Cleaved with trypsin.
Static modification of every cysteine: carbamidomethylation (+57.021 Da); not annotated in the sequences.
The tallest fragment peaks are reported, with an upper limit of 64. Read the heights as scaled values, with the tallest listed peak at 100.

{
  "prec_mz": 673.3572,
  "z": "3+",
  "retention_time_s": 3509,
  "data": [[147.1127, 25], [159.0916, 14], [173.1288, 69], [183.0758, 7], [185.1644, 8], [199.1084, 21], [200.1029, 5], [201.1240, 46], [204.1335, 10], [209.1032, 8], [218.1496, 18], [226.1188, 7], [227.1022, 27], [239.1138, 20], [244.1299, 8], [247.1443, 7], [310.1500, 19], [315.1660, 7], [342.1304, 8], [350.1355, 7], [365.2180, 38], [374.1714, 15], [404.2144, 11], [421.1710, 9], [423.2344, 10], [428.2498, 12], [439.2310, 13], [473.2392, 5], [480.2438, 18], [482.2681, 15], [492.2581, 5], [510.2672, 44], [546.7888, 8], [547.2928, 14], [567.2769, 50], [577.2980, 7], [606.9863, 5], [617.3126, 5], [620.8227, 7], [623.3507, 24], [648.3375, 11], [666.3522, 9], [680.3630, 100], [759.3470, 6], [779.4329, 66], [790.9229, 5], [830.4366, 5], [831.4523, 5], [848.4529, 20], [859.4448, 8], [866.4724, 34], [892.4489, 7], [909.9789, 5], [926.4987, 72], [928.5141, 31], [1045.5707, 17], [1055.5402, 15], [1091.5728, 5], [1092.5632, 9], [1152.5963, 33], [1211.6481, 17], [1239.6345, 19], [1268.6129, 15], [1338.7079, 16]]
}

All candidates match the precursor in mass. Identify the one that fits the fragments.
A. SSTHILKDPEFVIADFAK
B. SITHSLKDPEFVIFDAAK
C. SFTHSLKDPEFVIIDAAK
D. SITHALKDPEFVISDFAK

(D)
Ion matches (b and y): 4 for A, 5 for B, 3 for C and 20 for D.

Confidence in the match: very high, 99%
Ion assignments: 680.3630 -> y6; 926.4987 -> y8; 173.1288 -> a2; 779.4329 -> y7; 567.2769 -> y5; 201.1240 -> b2; 510.2672 -> b5; 365.2180 -> y3; 866.4724 -> b8; 1152.5963 -> y10; 227.1022 -> PE internal; 147.1127 -> y1; 623.3507 -> b6; 199.1084 -> PE-CO internal; 239.1138 -> TH internal; 848.4529 -> b8-H2O; 1239.6345 -> b11; 310.1500 -> THA internal; 218.1496 -> y2; 480.2438 -> y4; 1211.6481 -> a11; 1338.7079 -> b12; 482.2681 -> b9++; 374.1714 -> PEF internal; 1055.5402 -> y9; 439.2310 -> b4; 428.2498 -> ALKD internal; 423.2344 -> ITHA internal; 1092.5632 -> b10; 421.1710 -> SDFA internal; 244.1299 -> KD internal; 546.7888 -> b10++; 209.1032 -> HA internal; 342.1304 -> DPE internal; 247.1443 -> FV internal; 350.1355 -> SDF internal; 892.4489 -> b16-NH3++; 492.2581 -> b5-H2O; 473.2392 -> PEFV internal